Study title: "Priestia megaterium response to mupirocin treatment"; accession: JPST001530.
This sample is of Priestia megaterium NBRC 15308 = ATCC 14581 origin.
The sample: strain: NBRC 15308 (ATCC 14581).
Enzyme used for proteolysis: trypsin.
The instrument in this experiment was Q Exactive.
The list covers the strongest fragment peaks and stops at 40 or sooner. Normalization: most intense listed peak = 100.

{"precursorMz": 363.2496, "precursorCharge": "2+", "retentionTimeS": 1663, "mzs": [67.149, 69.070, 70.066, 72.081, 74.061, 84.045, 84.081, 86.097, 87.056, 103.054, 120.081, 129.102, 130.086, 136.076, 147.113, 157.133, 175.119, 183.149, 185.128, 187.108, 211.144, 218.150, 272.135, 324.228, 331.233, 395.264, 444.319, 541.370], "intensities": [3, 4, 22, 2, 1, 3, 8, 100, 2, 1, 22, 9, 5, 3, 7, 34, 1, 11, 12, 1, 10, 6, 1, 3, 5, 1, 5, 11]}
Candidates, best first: {"IAPLIAK": "99%"}
Molecular formula: C35H64N8O8 | Backbone bonds with an ion: 5 of 6 | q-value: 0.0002 | Precursor neutral mass: 724.485 Da | Order not shown by the fragments: I1-A2
Interpreted peaks: immonium P 70.066; immonium K-NH3 84.081; immonium L/I 86.097; y1-H2O 129.102; y1-NH3 130.086; y1 147.113; a2 157.133; PL-CO internal 183.149; b2 185.128; PL internal 211.144; y2 218.150; PLI internal 324.228; y3 331.233; b4 395.264; y4 444.319; y5 541.370